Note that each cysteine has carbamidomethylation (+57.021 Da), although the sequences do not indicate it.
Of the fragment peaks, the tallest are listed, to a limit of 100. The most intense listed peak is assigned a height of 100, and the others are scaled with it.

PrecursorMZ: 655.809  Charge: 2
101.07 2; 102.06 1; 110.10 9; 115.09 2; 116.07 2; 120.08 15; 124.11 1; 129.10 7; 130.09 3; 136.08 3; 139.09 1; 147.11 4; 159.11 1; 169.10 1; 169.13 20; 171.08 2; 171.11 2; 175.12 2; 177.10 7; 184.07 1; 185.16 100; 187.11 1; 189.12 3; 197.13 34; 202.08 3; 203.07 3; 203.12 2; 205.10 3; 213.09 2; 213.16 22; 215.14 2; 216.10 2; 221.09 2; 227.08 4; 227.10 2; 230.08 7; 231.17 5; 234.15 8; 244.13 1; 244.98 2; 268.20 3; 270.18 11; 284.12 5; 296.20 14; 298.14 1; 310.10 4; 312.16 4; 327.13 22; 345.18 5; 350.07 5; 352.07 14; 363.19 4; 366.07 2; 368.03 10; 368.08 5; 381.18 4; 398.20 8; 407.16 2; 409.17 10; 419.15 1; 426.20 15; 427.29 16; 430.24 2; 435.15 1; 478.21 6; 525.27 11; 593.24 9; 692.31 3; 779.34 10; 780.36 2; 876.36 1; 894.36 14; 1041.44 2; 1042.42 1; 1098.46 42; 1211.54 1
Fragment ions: {"102.06": "imm(E)", "120.08": "imm(F)", "129.10": "y1-H2O", "130.09": "y1-NH3", "147.11": "y1", "159.11": "internal-SV-CO", "169.10": "internal-SV-H2O", "171.11": "internal-IG", "177.10": "internal-GF-CO", "185.16": "a2", "187.11": "internal-SV", "203.07": "internal-DS", "205.10": "internal-GF", "213.16": "b2", "234.15": "y2", "270.18": "b3", "345.18": "y3-H2O", "363.19": "y3", "407.16": "internal-GFDS", "478.21": "y4", "593.24": "y5", "692.31": "y6", "779.34": "y7", "876.36": "y8-H2O", "894.36": "y8", "1041.44": "y9", "1098.46": "y10", "1211.54": "y11"}
Possible sequences:
1. VIGFDSVDDESK (0.99)
Modified residues: none
Theoretical neutral mass: 1309.6038 Da
Explained intensity: 51%
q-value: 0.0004
Observed mass: 1309.603 Da
Residues whose order the peaks leave open: none

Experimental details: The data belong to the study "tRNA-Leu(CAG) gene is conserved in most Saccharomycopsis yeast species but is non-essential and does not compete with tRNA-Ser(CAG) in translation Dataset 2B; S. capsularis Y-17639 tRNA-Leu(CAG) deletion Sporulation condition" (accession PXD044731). Biological source: Saccharomycopsis capsularis. Experimental condition: strain: NRRL Y-17639; genotype: tRNA-Leu(CAG) deletion; material: cells; treatment: sporulation condition; medium: YM agar; time: 24 days at 25 °C. Digestion protease: trypsin. The instrument was Q Exactive. Where isotope peaks gave a fragment's charge, it was converted to its singly charged m/z.